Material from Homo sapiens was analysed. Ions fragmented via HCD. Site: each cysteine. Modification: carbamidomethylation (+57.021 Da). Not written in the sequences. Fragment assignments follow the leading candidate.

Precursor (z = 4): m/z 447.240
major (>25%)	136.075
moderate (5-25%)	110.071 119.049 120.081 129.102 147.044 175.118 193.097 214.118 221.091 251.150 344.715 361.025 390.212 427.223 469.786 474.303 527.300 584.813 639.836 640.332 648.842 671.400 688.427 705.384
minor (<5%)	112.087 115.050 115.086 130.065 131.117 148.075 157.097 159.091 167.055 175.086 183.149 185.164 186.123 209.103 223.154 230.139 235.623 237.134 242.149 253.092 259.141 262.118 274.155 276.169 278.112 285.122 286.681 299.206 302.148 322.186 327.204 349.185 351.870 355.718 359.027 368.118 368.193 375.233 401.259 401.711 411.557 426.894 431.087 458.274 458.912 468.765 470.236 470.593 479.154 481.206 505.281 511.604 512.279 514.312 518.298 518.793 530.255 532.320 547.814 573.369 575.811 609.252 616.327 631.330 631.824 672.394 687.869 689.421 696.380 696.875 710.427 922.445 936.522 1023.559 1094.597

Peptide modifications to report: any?
Negative.

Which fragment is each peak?
175.118 y1 +R
688.427 y5
344.715 y5(2+)
401.259 y6(2+) +I
469.786 y7(2+) +H
527.300 y8(2+) +D
351.870 y8(3+)
584.813 y9(2+) +D
390.212 y9(3+)
648.842 y10(2+) +Q
705.384 y11(2+) +I
470.593 y11(3+)
221.091 b2 +YG
278.112 b3 +G
671.400 y5-NH3
518.298 y8-H2O(2+)
575.811 y9-H2O(2+)
639.836 y10-H2O(2+)
640.332 y10-NH3(2+)
696.380 y11-H2O(2+)
696.875 y11-NH3(2+)
193.097 a2
115.050 internal GG
129.102 internal GV-CO
157.097 internal GV
214.118 internal GGV
223.154 internal HI-CO
242.149 internal IQ
251.150 internal HI
253.092 internal DH
327.204 internal GGVI
368.118 internal DDH
481.206 internal DDHI
514.312 internal PFLR
110.071 immonium H
112.087 immonium R-NH3
120.081 immonium F
136.075 immonium Y

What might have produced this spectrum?
YGGVIQDDHIPFLRR
Confidence in the match: very strong, 99%
Could also be: none

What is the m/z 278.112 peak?
The ion b3 gives the peak at m/z 278.112; it corresponds to the first 3 residues (YGG), charge 1+.

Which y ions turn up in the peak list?
y1, y5, y6, y7, y8, y9, y10 and y11.